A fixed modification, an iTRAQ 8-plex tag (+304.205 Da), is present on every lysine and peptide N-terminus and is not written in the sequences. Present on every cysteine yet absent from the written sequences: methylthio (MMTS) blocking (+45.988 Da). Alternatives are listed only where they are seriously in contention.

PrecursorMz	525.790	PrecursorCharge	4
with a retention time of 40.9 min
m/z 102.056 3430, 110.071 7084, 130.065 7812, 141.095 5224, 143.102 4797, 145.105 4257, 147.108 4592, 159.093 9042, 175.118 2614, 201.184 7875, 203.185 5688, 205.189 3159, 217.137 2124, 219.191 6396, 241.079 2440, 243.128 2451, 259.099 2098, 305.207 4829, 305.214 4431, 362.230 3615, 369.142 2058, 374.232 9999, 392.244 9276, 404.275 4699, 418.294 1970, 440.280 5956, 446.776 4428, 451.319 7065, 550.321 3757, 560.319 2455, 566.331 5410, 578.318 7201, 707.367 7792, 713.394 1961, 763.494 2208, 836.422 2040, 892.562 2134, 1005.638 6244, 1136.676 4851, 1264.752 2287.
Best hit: SWEEQMIEVGRK (confident, 99%)
Modifications: only the fixed ones | Calculated monoisotopic mass: 2099.1295 Da | Bond coverage: 9 of 11 | Protein: Transcription factor A, mitochondrial (TFAM, Q00059) | Position in protein: 217-228 | Species: Homo sapiens | Precursor neutral mass: 2099.131 Da | Stretches of unproven order: V9-R11
Peaks accounted for:
m/z 102.056 3430 = immonium E, 110.071 7084 = ?, 130.065 7812 = ?, 141.095 5224 = ?, 143.102 4797 = ?, 145.105 4257 = ?, 147.108 4592 = ?, 159.093 9042 = immonium W, 175.118 2614 = ?, 201.184 7875 = ?, 203.185 5688 = ?, 205.189 3159 = ?, 217.137 2124 = ?, 219.191 6396 = ?, 241.079 2440 = ?, 243.128 2451 = ?, 259.099 2098 = ?, 305.207 4829 = ?, 305.214 4431 = cleaved tag, 362.230 3615 = ?, 369.142 2058 = ?, 374.232 9999 = ?, 392.244 9276 = b1, 404.275 4699 = ?, 418.294 1970 = ?, 440.280 5956 = ?, 446.776 4428 = y5 2+, 451.319 7065 = y1, 550.321 3757 = a2, 560.319 2455 = b2-H2O, 566.331 5410 = ?, 578.318 7201 = b2, 707.367 7792 = b3, 713.394 1961 = ?, 763.494 2208 = y4, 836.422 2040 = b4, 892.562 2134 = y5, 1005.638 6244 = y6, 1136.676 4851 = y7, 1264.752 2287 = y8.

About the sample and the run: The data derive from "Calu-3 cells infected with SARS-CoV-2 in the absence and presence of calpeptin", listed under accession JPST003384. Sample: Homo sapiens. Recorded for this sample: strain: Calu-3; material: cells. enzyme=trypsin. Run on TripleTOF 5600.